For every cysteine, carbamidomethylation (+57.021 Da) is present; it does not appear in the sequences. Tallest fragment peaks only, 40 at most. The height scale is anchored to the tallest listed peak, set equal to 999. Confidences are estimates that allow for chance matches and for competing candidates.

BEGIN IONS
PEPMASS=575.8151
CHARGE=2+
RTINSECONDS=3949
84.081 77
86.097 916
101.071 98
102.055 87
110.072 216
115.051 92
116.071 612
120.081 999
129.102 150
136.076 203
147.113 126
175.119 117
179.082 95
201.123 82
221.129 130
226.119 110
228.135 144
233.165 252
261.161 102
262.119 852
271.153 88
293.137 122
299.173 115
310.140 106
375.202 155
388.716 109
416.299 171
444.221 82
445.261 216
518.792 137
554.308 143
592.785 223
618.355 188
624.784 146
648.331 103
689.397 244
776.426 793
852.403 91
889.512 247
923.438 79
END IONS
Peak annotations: [(84.08, "imm(K-NH3)"), (86.10, "imm(L/I)"), (115.05, "b1"), (120.08, "imm(F)"), (129.10, "y1-H2O"), (147.11, "y1"), (201.12, "LS internal"), (233.17, "FL-CO internal"), (261.16, "FL internal"), (262.12, "b2"), (375.20, "b3"), (388.72, "y7(2+)"), (416.30, "y3"), (444.22, "b4-H2O"), (445.26, "y8(2+)"), (518.79, "y9(2+)"), (618.36, "y5"), (689.40, "y6"), (776.43, "y7"), (889.51, "y8")]
Proposed sequence: (+43.01)-AFLSASDLRK
How sure: almost certain
Also possible: none
Formula: C50H83N15O16
Monoisotopic mass: 1149.6142 Da
Share of listed intensity explained: 66%
Bonds covered: 7 of 9
Residues whose order the peaks leave open: S6-D7, L8-R9

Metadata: Species: Homo sapiens. The sample: strain: U2OS; extract: His10-SUMO-2 conjugate purification (denaturing). Proteins were digested with trypsin. Fragment ions were generated by HCD.